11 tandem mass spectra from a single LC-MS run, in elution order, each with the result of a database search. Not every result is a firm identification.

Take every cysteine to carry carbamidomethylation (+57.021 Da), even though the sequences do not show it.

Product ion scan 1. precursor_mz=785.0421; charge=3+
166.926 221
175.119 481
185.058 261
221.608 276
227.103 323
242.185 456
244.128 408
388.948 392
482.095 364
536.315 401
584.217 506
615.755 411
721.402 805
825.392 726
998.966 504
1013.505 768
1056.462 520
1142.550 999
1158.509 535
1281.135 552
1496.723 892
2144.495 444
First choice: LKDAM[+15.9949]EH[+15.9949]PEKEEYANFTIR 65%; LKDAM[+15.9949]EHP[+15.9949]EKEEYANFTIR 5%
Peak labels (top candidate): y1 at 175.119, internal PE at 227.103, b2 at 242.185, internal KD at 244.128, y4 at 536.315, y6 at 721.402, y13^2+ at 825.392, y16^2+ at 998.966, y8 at 1013.505, y17^2+ at 1056.462, y9 at 1142.550, y12 at 1496.723

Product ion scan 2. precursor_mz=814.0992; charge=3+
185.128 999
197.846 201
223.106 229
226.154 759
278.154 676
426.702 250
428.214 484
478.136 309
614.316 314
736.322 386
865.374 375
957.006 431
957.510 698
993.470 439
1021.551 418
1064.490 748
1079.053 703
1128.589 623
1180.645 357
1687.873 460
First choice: ALVDGAPKPLKEGVAKEEAEEMK as its M+1 isotope 90%
Peak labels: b2 at 185.128, internal PK at 226.154, y2 at 278.154, y6 at 736.322, y7 at 865.374, y17^2+ at 957.006, y17^2+ iso1 at 957.510, y8 at 993.470, y9 at 1064.490, y15 at 1687.873

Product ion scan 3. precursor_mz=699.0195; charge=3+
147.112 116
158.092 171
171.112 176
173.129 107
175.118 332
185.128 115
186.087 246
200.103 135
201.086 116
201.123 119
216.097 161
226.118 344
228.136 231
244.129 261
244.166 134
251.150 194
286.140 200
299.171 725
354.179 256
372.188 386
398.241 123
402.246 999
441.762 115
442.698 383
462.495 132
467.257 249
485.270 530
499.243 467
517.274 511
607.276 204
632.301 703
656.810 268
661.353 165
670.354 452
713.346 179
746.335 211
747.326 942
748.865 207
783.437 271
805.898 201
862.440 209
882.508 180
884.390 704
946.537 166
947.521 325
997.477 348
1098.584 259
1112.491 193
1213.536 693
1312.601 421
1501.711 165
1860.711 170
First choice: AGDKINAIVTDLHDDN[+0.9840]GAVR 99%
Peak labels: y1-NH3 at 158.092, internal AV at 171.112, internal VT-CO at 173.129, y1 at 175.118, internal AI at 185.128, internal NA at 186.087, internal VT at 201.123, a3 at 216.097, internal IN at 228.136, internal DK at 244.129, internal LH at 251.150, internal INA at 299.171, b4-H2O at 354.179, b4 at 372.188, internal NAIV at 398.241, y4 at 402.246, b9^2+ at 441.762, y8^2+ at 442.698, b5-H2O at 467.257, b5 at 485.270, y9^2+ at 499.243, y5 at 517.274, y11^2+ at 607.276, y6 at 632.301, y12^2+ at 656.810, b7 at 670.354, y13^2+ at 713.346, y7 at 747.326, y14^2+ at 748.865, b8 at 783.437, y15^2+ at 805.898, y16^2+ at 862.440, b9 at 882.508, y8 at 884.390, y9 at 997.477, b11 at 1098.584, y10 at 1112.491, y11 at 1213.536, y12 at 1312.601

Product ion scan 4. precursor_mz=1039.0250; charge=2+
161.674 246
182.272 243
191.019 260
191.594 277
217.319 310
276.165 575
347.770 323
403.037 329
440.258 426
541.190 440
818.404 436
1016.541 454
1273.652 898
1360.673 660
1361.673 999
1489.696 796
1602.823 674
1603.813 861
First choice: VMSGVLESGAEVVNANKDTR as its M+1 isotope 90%
Peak labels: y2 at 276.165, y7 at 818.404, y9 at 1016.541, y12 at 1273.652, y13 at 1360.673, y13 iso1 at 1361.673, y14 at 1489.696, y15 at 1602.823

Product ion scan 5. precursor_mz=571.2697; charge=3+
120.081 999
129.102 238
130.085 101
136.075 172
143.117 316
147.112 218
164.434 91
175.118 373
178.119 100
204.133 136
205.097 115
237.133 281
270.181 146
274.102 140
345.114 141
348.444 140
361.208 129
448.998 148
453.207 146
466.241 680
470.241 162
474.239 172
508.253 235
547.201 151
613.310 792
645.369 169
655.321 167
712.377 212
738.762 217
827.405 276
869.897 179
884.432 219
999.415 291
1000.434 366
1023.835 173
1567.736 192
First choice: VHSECLTGDVFGSFR as its M+1 isotope 99%
Peak labels: imm(F) at 120.081, y1 at 175.118, internal FG at 205.097, b2 at 237.133, internal TGD at 274.102, b4 at 453.207, y4 at 466.241, y5 at 613.310, y6 at 712.377, y7 at 827.405, y8 at 884.432, b9 at 999.415

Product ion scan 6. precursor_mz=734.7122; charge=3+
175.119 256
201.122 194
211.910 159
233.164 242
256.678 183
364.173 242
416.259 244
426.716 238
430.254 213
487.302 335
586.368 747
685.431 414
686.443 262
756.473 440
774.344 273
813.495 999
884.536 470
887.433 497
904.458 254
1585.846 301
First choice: VYGPDGGQITEEAAGAVVAQIR as its M+1 isotope 90%
Peak labels: y1 at 175.119, y3 at 416.259, y4 at 487.302, y5 at 586.368, y6 at 685.431, y7 at 756.473, b8 at 774.344, y8 at 813.495, y9 at 884.536, b9 at 887.433

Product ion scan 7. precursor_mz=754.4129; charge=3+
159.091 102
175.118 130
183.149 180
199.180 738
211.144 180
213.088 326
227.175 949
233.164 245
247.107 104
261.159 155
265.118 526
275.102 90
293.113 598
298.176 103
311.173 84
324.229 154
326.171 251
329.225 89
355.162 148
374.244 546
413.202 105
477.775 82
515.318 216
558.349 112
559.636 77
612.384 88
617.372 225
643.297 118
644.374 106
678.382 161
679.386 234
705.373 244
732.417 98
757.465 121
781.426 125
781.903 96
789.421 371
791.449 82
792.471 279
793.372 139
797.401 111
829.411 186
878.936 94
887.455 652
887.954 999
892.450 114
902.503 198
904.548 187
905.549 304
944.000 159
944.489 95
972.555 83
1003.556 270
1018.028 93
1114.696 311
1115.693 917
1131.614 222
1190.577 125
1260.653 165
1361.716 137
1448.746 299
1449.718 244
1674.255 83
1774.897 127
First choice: LLFLPDISTEQTLGDSINRK as its M+1 isotope 99%
Peak labels: a2 at 199.180, b2 at 227.175, internal LPD at 326.171, b3 at 374.244, internal PDIS at 413.202, y5 at 617.372, internal PDISTE at 643.297, y14^2+ at 781.426, y7 at 789.421, y16-NH3^2+ at 878.936, y16^2+ at 887.455, y16^2+ iso1 at 887.954, y8 at 902.503, y17^2+ at 944.000, y9 at 1003.556, y10 at 1131.614, y11 at 1260.653, y12 at 1361.716, y13 at 1448.746

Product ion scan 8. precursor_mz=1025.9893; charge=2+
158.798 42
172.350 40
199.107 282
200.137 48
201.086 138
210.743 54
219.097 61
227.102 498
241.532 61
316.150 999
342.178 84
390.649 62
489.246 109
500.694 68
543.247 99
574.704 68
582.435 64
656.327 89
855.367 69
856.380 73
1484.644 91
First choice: NLNFFLSGDAPTETNIPEA as its M+1 isotope 40%; NLNFFLSGDAPTETN[+0.9840]IPEA 20%
Peak labels (top candidate): internal PT at 199.107, a2 at 200.137, y2-H2O at 201.086, y2 at 219.097, internal PE at 227.102, y3 at 316.150, b3 at 342.178, b4 at 489.246, internal PTETNI at 656.327

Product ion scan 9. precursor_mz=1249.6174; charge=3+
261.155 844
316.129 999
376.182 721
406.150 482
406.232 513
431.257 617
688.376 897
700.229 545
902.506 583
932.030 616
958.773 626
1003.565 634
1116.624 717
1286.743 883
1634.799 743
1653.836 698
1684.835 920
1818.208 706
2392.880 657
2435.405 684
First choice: NTYGTGCFLLM[+15.9949]NTGEEPVKSENGLLTTIAWGLGGK as its M+2 isotope 45%; NTYGTGCFLLM[+15.9949]NTGEEPVKSEN[+0.9840]GLLTTIAWGLGGK as its M+1 isotope 5%
Peak labels (top candidate): y3 at 261.155, y5 at 431.257, y7 at 688.376, y9 at 902.506, y10 at 1003.565, y13 at 1286.743

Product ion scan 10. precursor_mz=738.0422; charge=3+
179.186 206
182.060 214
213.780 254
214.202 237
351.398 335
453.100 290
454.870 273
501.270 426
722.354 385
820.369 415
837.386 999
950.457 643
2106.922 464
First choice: SGANLISGITAEFIDNATFGGR as its M+1 isotope 60%
Peak labels: y7 at 722.354, y8-NH3 at 820.369, y8 at 837.386, y9 at 950.457

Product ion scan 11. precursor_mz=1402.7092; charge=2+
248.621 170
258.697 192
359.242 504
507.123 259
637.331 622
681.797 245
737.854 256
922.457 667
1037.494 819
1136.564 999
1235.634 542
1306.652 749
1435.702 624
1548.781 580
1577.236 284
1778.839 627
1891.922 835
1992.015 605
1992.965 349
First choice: ALN[+0.9840]ALNSQVLDDLEAVVDAVDYDAIR as its M+1 isotope 35%; ALNALN[+0.9840]SQVLDDLEAVVDAVDYDAIR as its M+1 isotope 30%; ALNALNSQVLDDLEAVVDAVDYDAIR as its M+2 isotope 15%; ALNALNSQ[+0.9840]VLDDLEAVVDAVDYDAIR as its M+1 isotope 5%
Peak labels (top candidate): y3 at 359.242, y5 at 637.331, y8 at 922.457, y9 at 1037.494, y10 at 1136.564, y11 at 1235.634, y12 at 1306.652, y13 at 1435.702, y14 at 1548.781, y16 at 1778.839, y17 at 1891.922

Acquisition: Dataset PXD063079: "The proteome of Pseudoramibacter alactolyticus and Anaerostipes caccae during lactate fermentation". Species listed for the study: Anaerostipes caccae and Pseudoramibacter alactolyticus. The sample: material: cells; time: mid-exponential phase. For digestion, trypsin was used. Measured on Q Exactive (HCD).